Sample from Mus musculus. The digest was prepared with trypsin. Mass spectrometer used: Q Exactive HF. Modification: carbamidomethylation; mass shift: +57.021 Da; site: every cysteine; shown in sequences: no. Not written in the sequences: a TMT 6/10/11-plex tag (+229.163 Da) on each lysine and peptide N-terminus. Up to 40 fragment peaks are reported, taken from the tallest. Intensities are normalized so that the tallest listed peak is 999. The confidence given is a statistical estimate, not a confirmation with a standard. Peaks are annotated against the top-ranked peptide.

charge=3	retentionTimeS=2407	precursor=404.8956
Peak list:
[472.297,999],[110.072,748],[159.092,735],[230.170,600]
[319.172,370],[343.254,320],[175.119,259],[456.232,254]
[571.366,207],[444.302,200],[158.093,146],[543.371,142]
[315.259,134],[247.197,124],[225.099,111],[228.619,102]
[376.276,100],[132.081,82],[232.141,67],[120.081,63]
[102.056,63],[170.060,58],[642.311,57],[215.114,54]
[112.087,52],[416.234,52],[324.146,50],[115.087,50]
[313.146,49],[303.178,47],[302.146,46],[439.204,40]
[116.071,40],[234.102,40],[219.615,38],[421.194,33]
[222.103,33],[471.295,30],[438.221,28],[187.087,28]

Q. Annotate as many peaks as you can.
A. 175.119 = y1, 232.141 = y2, 319.172 = y3, 456.232 = y4, 228.619 = y4++, 642.311 = y5, 343.254 = b1, 472.297 = b2, 571.366 = b3, 158.093 = y1-NH3, 215.114 = y2-NH3, 302.146 = y3-NH3, 438.221 = y4-H2O, 439.204 = y4-NH3, 219.615 = y4-H2O++, 313.146 = y5-NH3++, 315.259 = a1, 444.302 = a2, 543.371 = a3, 225.099 = int. HS, 324.146 = int. WH, 102.056 = E immonium, 110.072 = H immonium, 112.087 = R-NH3 immonium, 159.092 = W immonium, 230.170 = cleaved tag

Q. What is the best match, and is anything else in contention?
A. LEVWHSGR, 99%

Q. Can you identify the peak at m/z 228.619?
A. The ion at m/z 228.619 is y4++, corresponding to the last 4 residues (HSGR), charge 2+.